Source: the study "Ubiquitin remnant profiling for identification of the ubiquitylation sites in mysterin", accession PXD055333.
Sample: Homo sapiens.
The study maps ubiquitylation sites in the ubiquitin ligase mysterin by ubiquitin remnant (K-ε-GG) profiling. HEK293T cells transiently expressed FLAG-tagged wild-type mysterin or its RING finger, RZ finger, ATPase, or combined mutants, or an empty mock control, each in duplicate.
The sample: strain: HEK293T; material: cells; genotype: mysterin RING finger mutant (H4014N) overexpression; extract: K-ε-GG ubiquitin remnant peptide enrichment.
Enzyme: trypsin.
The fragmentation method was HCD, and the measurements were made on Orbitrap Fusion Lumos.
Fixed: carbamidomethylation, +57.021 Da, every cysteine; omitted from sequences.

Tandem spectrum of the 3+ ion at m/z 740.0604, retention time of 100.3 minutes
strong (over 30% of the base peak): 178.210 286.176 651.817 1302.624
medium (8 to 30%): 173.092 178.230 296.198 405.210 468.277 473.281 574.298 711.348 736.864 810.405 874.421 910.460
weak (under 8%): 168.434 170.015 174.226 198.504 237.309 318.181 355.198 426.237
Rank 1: TALLSLFGIPLW[+31.9898]YHSQSPR
Est. probability: 85%
Could also be: something else - 15%
Theoretical neutral mass: 2217.1582 Da
Intensity explained: 66%
Protein: SUN domain-containing protein 2 (SUN2, Q9UH99)
Protein positions: 571-589
Order not shown by the fragments: T1-A2, S5-L6, G8-I9, P10-W12, S15-R19
Labelled peaks: y10++ 651.817; y10 1302.624; b3 286.176; y13++ 810.405; b2 173.092; y6 711.348; SLFG internal 405.210; y5 574.298; y12++ 736.864; b5-H2O 468.277; y15++ 910.460; y7 874.421; LFG internal 318.181